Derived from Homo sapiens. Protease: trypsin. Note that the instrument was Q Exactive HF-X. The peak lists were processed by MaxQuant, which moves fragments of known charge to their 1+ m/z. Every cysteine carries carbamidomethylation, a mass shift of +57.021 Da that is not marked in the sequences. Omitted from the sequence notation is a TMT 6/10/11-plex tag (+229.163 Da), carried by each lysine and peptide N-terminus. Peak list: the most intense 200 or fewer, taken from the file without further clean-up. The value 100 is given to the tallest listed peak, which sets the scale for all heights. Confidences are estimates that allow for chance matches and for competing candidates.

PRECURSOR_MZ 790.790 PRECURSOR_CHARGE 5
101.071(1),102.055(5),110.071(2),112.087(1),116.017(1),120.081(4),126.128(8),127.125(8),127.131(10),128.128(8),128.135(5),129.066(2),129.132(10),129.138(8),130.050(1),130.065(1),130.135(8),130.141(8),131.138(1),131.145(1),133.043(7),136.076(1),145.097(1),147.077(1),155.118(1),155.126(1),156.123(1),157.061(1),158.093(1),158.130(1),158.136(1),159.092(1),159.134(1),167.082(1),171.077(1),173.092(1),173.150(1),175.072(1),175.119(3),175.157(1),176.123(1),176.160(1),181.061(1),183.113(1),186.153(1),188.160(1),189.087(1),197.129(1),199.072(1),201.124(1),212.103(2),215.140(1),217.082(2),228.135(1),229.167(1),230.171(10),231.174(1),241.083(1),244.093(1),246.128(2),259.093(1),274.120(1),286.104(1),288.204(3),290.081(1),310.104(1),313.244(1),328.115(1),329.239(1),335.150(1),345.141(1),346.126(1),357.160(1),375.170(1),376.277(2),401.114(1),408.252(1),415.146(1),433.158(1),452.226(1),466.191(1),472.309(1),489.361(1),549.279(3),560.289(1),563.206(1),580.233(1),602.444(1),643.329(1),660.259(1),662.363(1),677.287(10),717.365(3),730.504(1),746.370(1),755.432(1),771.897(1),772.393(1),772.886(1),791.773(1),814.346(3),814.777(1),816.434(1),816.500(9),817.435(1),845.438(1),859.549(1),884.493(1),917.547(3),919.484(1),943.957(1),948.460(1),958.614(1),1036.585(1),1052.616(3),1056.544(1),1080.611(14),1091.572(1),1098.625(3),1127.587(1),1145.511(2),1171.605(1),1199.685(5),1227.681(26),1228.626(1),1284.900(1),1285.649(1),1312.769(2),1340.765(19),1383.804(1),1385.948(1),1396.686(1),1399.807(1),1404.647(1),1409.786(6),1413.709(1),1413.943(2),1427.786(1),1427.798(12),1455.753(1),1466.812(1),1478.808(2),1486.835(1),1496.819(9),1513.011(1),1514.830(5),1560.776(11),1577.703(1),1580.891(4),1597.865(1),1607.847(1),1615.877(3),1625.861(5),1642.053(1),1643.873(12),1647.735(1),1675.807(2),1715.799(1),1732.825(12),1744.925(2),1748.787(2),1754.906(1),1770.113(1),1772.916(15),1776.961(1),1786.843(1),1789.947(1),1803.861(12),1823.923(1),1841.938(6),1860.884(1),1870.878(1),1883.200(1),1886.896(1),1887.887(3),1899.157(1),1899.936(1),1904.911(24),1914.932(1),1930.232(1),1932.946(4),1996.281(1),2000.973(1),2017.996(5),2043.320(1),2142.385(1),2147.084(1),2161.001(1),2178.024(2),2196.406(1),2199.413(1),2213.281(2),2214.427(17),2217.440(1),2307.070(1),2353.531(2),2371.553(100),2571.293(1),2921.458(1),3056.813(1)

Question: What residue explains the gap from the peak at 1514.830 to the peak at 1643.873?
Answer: Observed difference: 129.043. Matching residue: glutamate (E). Residue mass: 129.043.

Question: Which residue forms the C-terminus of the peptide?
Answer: Arginine [R].

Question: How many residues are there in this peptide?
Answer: 27 residues long.

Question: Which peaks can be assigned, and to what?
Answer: Imm-Q (101.071), Imm-E (102.055), Imm-H (110.071), Imm-R-NH3 (112.087), Imm-F (120.081), reporter ion (126.128), reporter ion (127.125), reporter ion (127.131), reporter ion (128.128), reporter ion (128.135), internal AG (129.066), reporter ion (129.132), reporter ion (129.138), reporter ion (130.135), reporter ion (130.141), reporter ion (131.138), reporter ion (131.145), Imm-C(cam) (133.043), Imm-Y (136.076), internal TA-CO (145.097), internal SS-CO (147.077), internal SS-H2O (157.061), y1-NH3 (158.093), internal TA (173.092), internal SS (175.072), y1 (175.119), y1 isotope (176.123), internal LS-H2O (183.113), internal DT-CO (189.087), internal IT-H2O (197.129), internal DT-H2O (199.072), internal LS (201.124), internal PN (212.103), internal IT (215.140), internal DT (217.082), intact tag (230.171), intact tag isotope (231.174), internal EE-H2O (241.083), internal AGD (244.093), internal EE (259.093), internal EC (290.081), internal SEE-H2O (328.115), y2 (335.150), internal TAGD (345.141), internal SEE (346.126), internal CIT-H2O (357.160), internal CIT (375.170), internal SSEE (433.158), y3 (466.191), internal NK (472.309), y4-NH3 (563.206), y4 (580.233), y8^2+ (643.329), y5-NH3 (660.259), y5 (677.287), y6 (814.346), b3 (816.500), b4 (917.547), y14-H2O^2+ (943.957), a5 (1052.616), b5 (1080.611), y7 (1171.605), a6 (1199.685), b6 (1227.681), y8 (1285.649), a7 (1312.769), b7 (1340.765), y9-NH3 (1396.686), a8 (1399.807), b8-H2O (1409.786), y9 (1413.709), b8 (1427.798), a9 (1486.835), b9-H2O (1496.819), b9 (1514.830), y10 (1560.776), a10 (1615.877), b10-H2O (1625.861), b10 (1643.873), y11 (1675.807), y12-NH3 (1715.799), y12 (1732.825), a11 (1744.925), b11-H2O (1754.906), b11 (1772.916), y13-NH3 (1786.843), y13 (1803.861), y14-H2O (1886.896), y14-NH3 (1887.887), y14 (1904.911), b12-H2O (1914.932), b12 (1932.946), y15-NH3 (2000.973), y15 (2017.996), b14 (2147.084), y16-NH3 (2161.001), y16 (2178.024), y17 (2307.070)

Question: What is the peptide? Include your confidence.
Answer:
* NKDTYFLSSEECITAGDFQNKHPNMCR (confidence 99%)

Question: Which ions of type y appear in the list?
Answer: y1, y2, y3, y4, y5, y6, y7, y8, y9, y10, y11, y12, y13, y14, y15, y16 and y17.

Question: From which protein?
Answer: Nuclear protein localization protein 4 homolog (NPLOC4, Q8TAT6), residues 330 to 356.

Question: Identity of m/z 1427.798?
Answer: m/z 1427.798 corresponds to b8, i.e. the first 8 residues (NKDTYFLS), charge 1+.